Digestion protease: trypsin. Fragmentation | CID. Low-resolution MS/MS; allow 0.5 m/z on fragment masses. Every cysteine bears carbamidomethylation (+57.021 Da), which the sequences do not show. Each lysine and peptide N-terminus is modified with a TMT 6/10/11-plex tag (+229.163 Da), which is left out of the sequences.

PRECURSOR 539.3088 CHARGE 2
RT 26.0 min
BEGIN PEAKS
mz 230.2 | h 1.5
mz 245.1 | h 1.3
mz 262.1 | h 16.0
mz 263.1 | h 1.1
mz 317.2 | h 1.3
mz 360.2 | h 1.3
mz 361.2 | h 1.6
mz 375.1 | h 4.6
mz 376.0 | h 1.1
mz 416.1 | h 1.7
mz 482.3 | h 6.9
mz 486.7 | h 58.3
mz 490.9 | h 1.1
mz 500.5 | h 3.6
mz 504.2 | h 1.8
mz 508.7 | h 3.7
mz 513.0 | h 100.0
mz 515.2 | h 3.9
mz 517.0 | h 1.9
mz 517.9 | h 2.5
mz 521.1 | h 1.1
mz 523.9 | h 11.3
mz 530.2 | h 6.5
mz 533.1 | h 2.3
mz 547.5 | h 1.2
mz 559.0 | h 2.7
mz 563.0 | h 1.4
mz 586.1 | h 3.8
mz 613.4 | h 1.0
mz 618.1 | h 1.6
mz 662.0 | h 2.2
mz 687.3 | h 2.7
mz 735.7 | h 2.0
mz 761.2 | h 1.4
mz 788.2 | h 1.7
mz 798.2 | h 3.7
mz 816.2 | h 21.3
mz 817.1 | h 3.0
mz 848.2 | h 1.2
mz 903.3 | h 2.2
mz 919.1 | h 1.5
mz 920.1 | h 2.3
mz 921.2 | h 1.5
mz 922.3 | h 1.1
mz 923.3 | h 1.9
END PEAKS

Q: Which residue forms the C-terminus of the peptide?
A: R (arginine).

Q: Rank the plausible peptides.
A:
1. SVVATESR, confident

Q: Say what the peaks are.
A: 262.1 y2 | 515.2 b3 | 530.2 p-H2O++ | 586.1 b4 | 662.0 y6 | 687.3 b5 | 798.2 b6-H2O | 816.2 b6 | 817.1 b6 13C | 903.3 b7

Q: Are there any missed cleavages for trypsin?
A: Missed sites: 0.

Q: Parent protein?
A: E3 ubiquitin-protein ligase RNF10 (Rnf10, Q3UIW5), residues 277 to 284.

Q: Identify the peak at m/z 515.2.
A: m/z 515.2 is labelled b3, which refers to the first 3 residues (SVV), charge 1+.

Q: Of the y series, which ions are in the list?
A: y2 and y6.